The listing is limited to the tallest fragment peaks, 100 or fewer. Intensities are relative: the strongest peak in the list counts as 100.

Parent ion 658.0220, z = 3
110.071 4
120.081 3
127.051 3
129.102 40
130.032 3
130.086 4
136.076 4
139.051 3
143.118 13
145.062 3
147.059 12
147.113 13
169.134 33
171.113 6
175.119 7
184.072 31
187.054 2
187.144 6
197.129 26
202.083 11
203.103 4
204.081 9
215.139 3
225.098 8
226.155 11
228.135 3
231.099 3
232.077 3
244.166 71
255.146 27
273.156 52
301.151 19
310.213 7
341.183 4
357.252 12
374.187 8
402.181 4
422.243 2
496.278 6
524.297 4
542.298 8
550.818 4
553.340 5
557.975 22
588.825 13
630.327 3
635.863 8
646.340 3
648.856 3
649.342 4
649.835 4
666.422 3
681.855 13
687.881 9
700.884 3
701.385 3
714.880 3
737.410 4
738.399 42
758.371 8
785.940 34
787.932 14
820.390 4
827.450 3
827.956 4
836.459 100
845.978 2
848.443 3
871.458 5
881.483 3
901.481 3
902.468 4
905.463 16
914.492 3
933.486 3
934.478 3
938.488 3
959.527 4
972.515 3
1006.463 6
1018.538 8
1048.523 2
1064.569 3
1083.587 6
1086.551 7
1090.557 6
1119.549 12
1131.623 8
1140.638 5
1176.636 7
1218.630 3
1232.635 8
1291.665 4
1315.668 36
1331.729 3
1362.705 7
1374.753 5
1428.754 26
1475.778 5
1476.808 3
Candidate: GSGVPVIADGGIRYTGDIPK
Estimated confidence: 99%
Chemical formula: C87H142N24O28
Precursor mass error: +0.8 ppm
Bonds covered: 11 of 19
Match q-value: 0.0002
Protein match: Inosine-5'-monophosphate dehydrogenase (guaB, F0RFY9)
Position in protein: 333-352
Neutral mass: 1971.044 Da
Residues the ladder does not order: G1-S2, G10-D17
Peak annotations:
  127.05 b2-H2O
  129.10 y1-H2O
  130.09 y1-NH3
  136.08 immonium Y
  145.06 b2
  147.11 y1
  184.07 b3-H2O
  202.08 b3
  226.16 y2-H2O
  228.14 int(GGI)
  244.17 y2
  273.16 a4
  301.15 b4
  310.21 int(PVI)
  341.18 int(SGVP)
  357.25 y3
  496.28 int(PVIAD)
  588.83 y11 2+
  646.34 y12 2+
  681.86 y13 2+
  738.40 y14 2+
  787.93 y15 2+
  827.45 y16-H2O 2+
  827.96 y16-H2O 2+ isotope
  836.46 y16 2+
  1176.64 y11
  1291.67 y12
  1362.71 y13
  1475.78 y14

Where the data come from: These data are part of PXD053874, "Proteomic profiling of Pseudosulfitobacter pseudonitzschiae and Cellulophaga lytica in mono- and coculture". The study's record names Cellulophaga lytica and Pseudosulfitobacter pseudonitzschiae. Protease for the digest: trypsin. The spectra come from Orbitrap Exploris 480, and fragmentation was by HCD.